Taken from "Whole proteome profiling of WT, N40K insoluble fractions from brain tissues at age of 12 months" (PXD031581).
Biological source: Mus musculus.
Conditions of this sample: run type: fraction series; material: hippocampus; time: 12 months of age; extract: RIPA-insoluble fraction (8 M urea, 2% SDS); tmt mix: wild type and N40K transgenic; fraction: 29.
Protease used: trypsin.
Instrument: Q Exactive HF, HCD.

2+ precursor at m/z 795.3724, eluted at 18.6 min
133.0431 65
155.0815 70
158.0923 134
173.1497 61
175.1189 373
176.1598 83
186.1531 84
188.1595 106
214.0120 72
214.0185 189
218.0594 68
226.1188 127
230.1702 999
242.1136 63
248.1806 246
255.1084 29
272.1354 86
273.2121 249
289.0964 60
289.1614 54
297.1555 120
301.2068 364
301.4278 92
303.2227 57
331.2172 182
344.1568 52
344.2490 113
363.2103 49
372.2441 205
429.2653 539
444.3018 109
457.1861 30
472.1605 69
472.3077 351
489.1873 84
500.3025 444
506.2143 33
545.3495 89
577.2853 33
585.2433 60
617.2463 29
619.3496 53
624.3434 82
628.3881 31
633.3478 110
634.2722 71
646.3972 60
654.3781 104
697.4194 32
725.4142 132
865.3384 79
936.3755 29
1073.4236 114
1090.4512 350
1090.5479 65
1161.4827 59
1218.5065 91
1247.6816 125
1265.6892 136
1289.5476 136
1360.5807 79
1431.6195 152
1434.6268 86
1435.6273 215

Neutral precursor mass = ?
By the relation M = (m/z − 1.00728) × 2, M is 1588.730 Da.

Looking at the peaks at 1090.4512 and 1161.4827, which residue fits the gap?
That is a gap of 71.0315, so it matches alanine (A) (residue mass 71.0371).

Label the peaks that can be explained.
y1 +R (175.12); y2 +N (289.16); y4 +GC(+57.02) (506.21); y6 +GA (634.27); y8 +AC(+57.02) (865.34); y9 +A (936.38); y11 +PG (1090.45); y12 +A (1161.48); y13 +G (1218.51); y14 +A (1289.55); b1 +(+229.16)-A (301.21); b2 +A (372.24); b3 +G (429.27); b4 +A (500.30); b6 +PG (654.38); b7 +A (725.41); y1-NH3 (158.09); y2-NH3 (272.14); y4-NH3 (489.19); y6-NH3 (617.25); y11-NH3 (1073.42); a1 (273.21); a2 (344.25); a4 (472.31); a7 (697.42); internal PG (155.08); internal C(+57.02)G (218.06); internal GAP (226.12); internal AC(+57.02)G (289.10); internal AGAP (297.16); internal PGAAC(+57.02) (457.19); imm C(cam) (133.04); intact tag (230.17)

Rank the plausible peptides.
(+229.16)-AAGAPGAAC(+57.02)GAGC(+57.02)NR
Chance of being right: 0.90

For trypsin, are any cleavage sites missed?
Missed cleavages: none.

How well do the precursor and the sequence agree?
The calculated value is m/z 795.3773, and the resulting error is -6.2 ppm.

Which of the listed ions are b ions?
b1, b2, b3, b4, b6 and b7.

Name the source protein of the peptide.
Protein phosphatase 1 regulatory subunit (Ppp1r3d, A2AJW4), residues 65 to 79.